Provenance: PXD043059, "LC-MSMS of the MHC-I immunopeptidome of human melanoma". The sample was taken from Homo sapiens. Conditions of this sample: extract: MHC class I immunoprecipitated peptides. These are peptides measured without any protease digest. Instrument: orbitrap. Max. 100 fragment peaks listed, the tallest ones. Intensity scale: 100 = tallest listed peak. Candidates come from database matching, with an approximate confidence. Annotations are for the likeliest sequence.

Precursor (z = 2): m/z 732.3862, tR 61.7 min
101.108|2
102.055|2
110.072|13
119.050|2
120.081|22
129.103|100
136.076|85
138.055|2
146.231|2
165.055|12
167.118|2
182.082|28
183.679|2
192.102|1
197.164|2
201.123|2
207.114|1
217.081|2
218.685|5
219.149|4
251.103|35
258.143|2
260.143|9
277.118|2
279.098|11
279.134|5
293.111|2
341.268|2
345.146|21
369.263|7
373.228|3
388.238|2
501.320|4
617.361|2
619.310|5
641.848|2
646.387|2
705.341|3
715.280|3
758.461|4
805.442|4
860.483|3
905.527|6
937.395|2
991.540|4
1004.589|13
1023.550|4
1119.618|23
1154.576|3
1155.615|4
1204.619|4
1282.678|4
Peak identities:
182.082,y1+ +Y
345.146,y2+ +Y
1204.619,y9+
260.143,b2+ +KM
388.238,b3+ +K
501.320,b4+ +L
758.461,b6+ +KE
905.527,b7+ +F
1004.589,b8+ +V
1119.618,b9+ +D
1282.678,b10+ +Y
641.848,b10++
101.108,a1+
251.103,DY-CO internal
258.143,KE internal
277.118,EF internal
279.098,DY internal
373.228,MKL internal
102.055,imm E
120.081,imm F
136.076,imm Y
Plausible peptides:
#1 KMKLKEFVDYY, secure
Matched intensity: 57%
Cleavages seen: 8 of 10
Taxon: Homo sapiens
Measured neutral mass: 1462.758 Da